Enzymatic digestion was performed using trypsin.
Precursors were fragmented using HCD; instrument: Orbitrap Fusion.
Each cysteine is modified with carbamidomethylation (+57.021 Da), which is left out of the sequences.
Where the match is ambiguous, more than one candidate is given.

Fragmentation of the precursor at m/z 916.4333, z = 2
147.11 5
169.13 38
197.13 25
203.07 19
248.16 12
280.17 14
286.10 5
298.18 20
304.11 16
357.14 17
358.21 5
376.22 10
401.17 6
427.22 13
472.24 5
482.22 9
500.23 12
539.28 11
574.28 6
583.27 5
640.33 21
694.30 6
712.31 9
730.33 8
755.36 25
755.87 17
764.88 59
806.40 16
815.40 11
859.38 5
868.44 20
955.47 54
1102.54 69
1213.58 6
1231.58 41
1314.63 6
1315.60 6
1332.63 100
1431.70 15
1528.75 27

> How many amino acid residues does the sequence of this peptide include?
The peptide has 16 residues.

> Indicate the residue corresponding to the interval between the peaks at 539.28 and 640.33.
The peaks are 101.05 apart, matching threonine (T) with residue mass 101.05.

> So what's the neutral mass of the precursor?
That works out to 1830.852 Da: (m/z − 1.00728) × 2.

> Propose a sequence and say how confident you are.
SDTPVTEFSLDTYQTK (99%)

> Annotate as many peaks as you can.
{"147.11": "y1", "169.13": "internal PV-CO", "197.13": "internal PV", "203.07": "b2", "248.16": "y2", "280.17": "internal TPV-H2O", "286.10": "b3-H2O", "298.18": "internal TPV", "304.11": "b3", "358.21": "y3-H2O", "376.22": "y3", "401.17": "b4", "427.22": "internal PVTE", "472.24": "a5", "482.22": "b5-H2O", "500.23": "b5", "539.28": "y4", "574.28": "internal PVTEF", "583.27": "b6-H2O", "640.33": "y5", "712.31": "b7-H2O", "730.33": "b7", "755.36": "y6", "755.87": "y13-H2O++", "764.88": "y13++", "806.40": "y14-H2O++", "815.40": "y14++", "859.38": "b8-H2O", "868.44": "y7", "955.47": "y8", "1102.54": "y9", "1213.58": "y10-H2O", "1231.58": "y10", "1314.63": "y11-H2O", "1315.60": "y11-NH3", "1332.63": "y11", "1431.70": "y12", "1528.75": "y13"}

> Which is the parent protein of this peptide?
Collagen alpha-3(VI) chain (Col6a3, A0A8I6AHL9), residues 684 to 699; it is shared, with other genes numbering 1.

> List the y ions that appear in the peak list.
y1, y2, y3, y4, y5, y6, y7, y8, y9, y10, y11, y12, y13 and y14.

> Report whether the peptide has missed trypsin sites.
No missed cleavages.